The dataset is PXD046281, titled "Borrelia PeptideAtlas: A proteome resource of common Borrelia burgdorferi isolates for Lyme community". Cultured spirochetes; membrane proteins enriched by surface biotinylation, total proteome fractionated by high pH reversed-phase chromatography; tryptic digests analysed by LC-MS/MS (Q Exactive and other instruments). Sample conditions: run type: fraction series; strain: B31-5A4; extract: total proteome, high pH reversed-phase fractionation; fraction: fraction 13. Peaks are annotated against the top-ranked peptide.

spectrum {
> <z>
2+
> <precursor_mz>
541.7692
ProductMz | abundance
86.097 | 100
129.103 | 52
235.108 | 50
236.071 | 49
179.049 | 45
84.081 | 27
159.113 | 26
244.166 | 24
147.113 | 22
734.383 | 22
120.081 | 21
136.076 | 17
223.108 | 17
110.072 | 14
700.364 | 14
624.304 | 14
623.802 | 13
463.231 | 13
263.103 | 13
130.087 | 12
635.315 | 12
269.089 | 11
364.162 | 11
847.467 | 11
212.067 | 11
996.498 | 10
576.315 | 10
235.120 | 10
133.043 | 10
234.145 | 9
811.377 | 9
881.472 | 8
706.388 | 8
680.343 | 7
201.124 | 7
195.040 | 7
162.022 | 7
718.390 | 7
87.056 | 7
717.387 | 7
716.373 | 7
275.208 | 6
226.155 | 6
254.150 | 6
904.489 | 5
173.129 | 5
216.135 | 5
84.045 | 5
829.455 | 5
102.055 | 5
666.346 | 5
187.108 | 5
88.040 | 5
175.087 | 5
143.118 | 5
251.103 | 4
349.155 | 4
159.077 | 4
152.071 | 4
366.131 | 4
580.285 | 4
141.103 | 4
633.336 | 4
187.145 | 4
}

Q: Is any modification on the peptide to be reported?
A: Yes - carbamidomethylation on C10.

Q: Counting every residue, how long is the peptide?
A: Its length is 10 residues.

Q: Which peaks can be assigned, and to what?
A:
179.049  y1
236.071  y2
349.155  y3
811.377  y7
159.077  b2
635.315  b6
734.383  b7
847.467  b8
904.489  b9
254.150  b3-H2O
716.373  b7-H2O
829.455  b8-H2O
244.166  a3
706.388  a7
364.162  internal PHE
463.231  internal PHEV
576.315  internal PHEVI
633.336  internal PHEVIG
84.045  imm E-H2O
86.097  imm L/I
102.055  imm E
110.072  imm H
133.043  imm C(cam)

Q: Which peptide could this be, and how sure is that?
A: GTLPHEVIGC[Carbamidomethyl] [0.99]

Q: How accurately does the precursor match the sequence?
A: With a calculated m/z of 541.7686, the error comes to +1.1 ppm.

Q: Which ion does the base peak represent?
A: m/z: 86.097 | Ion: imm L/I | Description: the immonium ion of leucine or isoleucine

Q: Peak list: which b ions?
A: b2, b6, b7, b8 and b9.

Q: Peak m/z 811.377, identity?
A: m/z 811.377 = y7; the last 7 residues (PHEVIGC), charge 1+.